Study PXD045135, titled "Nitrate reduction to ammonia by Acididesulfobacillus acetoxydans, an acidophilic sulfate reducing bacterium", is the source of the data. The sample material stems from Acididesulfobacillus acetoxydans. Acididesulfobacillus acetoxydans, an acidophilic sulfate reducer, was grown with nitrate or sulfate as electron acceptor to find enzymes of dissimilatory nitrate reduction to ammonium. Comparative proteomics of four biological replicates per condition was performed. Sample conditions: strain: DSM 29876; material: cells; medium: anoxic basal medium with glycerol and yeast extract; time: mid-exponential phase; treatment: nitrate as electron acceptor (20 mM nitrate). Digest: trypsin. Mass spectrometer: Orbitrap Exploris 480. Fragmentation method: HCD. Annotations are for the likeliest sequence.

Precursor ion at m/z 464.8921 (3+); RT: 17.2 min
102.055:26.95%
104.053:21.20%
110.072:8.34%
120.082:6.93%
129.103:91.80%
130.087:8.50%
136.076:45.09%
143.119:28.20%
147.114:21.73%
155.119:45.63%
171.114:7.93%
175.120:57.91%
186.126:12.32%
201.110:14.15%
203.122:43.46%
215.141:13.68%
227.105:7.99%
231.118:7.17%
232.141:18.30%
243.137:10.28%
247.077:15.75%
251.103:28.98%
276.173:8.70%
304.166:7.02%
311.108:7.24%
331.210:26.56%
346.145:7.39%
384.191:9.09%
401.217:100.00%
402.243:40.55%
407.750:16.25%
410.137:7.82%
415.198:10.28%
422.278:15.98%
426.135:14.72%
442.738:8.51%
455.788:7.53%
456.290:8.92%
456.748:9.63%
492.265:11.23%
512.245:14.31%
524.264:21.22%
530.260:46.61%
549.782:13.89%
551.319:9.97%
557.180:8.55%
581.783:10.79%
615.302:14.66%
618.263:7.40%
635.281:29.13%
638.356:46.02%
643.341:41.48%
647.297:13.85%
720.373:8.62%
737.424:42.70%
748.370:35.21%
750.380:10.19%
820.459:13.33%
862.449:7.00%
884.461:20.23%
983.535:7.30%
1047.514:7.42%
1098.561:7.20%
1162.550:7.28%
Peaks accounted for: 147.114 (y1) | 422.278 (y3) | 551.319 (y4) | 638.356 (y5) | 737.424 (y6) | 884.461 (y7) | 442.738 (y7^2+) | 1047.514 (y8) | 524.264 (y8^2+) | 1162.550 (y9) | 581.783 (y9^2+) | 647.297 (y10^2+) | 231.118 (b2) | 346.145 (b3) | 129.103 (y1-H2O) | 130.087 (y1-NH3) | 820.459 (y7-CH4SO) | 492.265 (y8-CH4SO^2+) | 549.782 (y9-CH4SO^2+) | 615.302 (y10-CH4SO^2+) | 203.122 (a2) | 410.137 (internal MDY) | 426.135 (internal DYM(ox)) | 557.180 (internal MDYM(ox)) | 102.055 (imm(E)) | 104.053 (imm(M)) | 120.082 (imm(F)) | 136.076 (imm(Y))
Candidate sequences:
1. VMDYM(ox)VSEFKK	very strong, 99%
Chemical formula: C62H97N13O19S2
Error: +5.7 ppm
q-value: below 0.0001
Source protein: Chaperone protein DnaK (dnaK, A0A8S0WDN3)
Organism: Acididesulfobacillus acetoxydans
Measured neutral mass: 1391.654 Da
Probably co-isolated: KNGDYGLLEPER [z=3] - 175.120 (y1) | 304.166 (y2) | 401.217 (y3) | 415.198 (b4) | 530.260 (y4) | 635.281 (b6) | 643.341 (y5) | 748.370 (b7)